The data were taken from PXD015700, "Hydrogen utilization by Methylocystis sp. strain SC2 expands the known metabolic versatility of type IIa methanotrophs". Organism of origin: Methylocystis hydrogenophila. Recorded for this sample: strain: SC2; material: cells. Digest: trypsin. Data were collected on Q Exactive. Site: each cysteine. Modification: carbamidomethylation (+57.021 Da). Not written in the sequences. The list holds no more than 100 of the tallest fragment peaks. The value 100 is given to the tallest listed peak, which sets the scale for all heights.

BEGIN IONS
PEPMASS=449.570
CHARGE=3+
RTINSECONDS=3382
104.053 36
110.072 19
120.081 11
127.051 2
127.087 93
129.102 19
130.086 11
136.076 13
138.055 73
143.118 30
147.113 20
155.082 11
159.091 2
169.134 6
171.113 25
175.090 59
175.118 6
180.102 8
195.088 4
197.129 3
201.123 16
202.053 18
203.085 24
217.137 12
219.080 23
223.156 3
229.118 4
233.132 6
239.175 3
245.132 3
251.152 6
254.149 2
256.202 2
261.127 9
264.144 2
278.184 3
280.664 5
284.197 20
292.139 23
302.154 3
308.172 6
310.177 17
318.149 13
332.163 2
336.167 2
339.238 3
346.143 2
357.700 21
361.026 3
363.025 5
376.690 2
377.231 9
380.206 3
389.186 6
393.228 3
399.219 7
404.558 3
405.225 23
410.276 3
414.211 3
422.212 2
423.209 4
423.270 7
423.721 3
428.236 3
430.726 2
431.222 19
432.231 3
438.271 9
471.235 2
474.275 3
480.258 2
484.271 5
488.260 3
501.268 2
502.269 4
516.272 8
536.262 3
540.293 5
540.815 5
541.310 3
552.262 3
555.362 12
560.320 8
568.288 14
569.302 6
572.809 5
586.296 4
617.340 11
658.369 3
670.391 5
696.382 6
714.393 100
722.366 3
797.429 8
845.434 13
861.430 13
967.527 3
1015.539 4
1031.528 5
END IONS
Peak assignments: immonium M at 104.053, immonium H at 110.072, y1-H2O at 129.102, y1-NH3 at 130.086, immonium Y at 136.076, y1 at 147.113, b2-CH4SO at 155.082, b2 at 219.080, y4++ at 280.664, int LGI at 284.197, int PGH at 292.139, int GIM at 302.154, int GHI at 308.172, y2 at 310.177, int M[Oxidation]LG at 318.149, b3 at 332.163, y6++ at 357.700, b4 at 389.186, int PGHI at 405.225, int HIY at 414.211, precursor-CH4SO+++ at 428.236, b5-CH4SO at 438.271, int GHIY at 471.235, a5 at 474.275, b5 at 502.269, y4 at 560.320, int PGHIY at 568.288, y5 at 617.340, y6 at 714.393, y7 at 845.434, y9 at 1015.539
Leading candidate: AM[Oxidation]LGIMPGHIYK
Posterior probability: 90%
Lower-ranked matches: AMLGIM[Oxidation]PGHIYK, 10%
Molecular formula: C61H99N15O15S2
Monoisotopic mass: 1345.6886 Da
Protein match: Succinate--CoA ligase [ADP-forming] subunit alpha (sucD, A0ABX6EIT5)
Protein positions: 137-148
Observed mass: 1345.688 Da
Residues the ladder does not order: A1-M2, H9-I10